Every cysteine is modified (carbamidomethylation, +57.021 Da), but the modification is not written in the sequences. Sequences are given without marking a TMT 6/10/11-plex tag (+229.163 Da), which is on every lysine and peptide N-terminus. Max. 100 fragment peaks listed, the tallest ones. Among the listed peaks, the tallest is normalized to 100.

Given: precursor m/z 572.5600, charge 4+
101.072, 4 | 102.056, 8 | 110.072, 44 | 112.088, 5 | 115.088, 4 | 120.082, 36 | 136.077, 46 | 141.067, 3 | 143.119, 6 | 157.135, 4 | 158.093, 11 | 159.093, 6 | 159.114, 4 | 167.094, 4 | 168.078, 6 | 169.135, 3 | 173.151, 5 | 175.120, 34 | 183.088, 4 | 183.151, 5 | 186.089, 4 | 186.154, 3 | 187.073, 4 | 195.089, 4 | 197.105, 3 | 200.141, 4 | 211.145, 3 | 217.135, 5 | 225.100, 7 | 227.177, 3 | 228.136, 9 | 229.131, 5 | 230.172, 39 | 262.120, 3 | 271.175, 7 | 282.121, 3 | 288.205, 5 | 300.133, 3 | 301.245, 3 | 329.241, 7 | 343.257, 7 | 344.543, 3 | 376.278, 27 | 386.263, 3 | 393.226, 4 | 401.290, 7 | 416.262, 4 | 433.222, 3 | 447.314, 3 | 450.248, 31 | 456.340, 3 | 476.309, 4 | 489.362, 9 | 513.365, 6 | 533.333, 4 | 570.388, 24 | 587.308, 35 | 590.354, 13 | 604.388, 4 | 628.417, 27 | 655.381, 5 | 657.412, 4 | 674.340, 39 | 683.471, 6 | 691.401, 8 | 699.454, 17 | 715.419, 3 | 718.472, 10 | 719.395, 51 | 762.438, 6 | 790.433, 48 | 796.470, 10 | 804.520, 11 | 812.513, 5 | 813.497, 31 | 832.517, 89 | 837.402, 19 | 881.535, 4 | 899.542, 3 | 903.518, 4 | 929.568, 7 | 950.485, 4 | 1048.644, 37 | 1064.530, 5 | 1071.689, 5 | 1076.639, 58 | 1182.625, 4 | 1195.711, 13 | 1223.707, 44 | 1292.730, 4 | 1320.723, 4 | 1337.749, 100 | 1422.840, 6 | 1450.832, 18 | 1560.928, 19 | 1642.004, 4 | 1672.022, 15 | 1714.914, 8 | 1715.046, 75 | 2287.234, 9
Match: MKNPFFNLYSHGFAR
Confidence: 0.99
Other candidates: none in contention
Modified residues: only the fixed ones
Monoisotopic mass: 2286.2138 Da
Precursor mass error: -1.3 ppm
Intensity explained: 58%
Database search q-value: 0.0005
Species: Cupriavidus necator
Precursor neutral mass: 2286.211 Da
Order not shown by the fragments: M1-K2, F13-A14
Identified fragments: y1 at 175.120, y3 at 393.226, y4 at 450.248, y5 at 587.308, y6 at 674.340, y7 at 837.402, y8 at 950.485, y9 at 1064.530, b2 at 718.472, b3 at 832.517, b4 at 929.568, b5 at 1076.639, b6 at 1223.707, b7 at 1337.749, b8 at 1450.832, y1-NH3 at 158.093, y2-NH3 at 229.131, y4-NH3 at 433.222, b7-NH3 at 1320.723, a3 at 804.520, a5 at 1048.644, a6 at 1195.711, a8 at 1422.840, parent at 2287.234, internal-HG-CO at 167.094, internal-HG at 195.089, internal-SH-CO at 197.105, internal-NL-CO at 200.141, internal-SH at 225.100, internal-NL at 228.136, internal-FN at 262.120, internal-SHG at 282.121, immonium H at 110.072, immonium R-NH3 at 112.088, immonium F at 120.082, immonium Y at 136.077, intact tag at 230.172

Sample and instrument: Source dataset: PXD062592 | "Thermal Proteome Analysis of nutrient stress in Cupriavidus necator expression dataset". The biological material was derived from Cupriavidus necator H16. Conditions of this sample: strain: H16; material: cells. Protein digestion was performed with trypsin. Spectrometer: Q Exactive. Processing: isotope clusters collapsed and converted to charge 1; other peaks left as measured.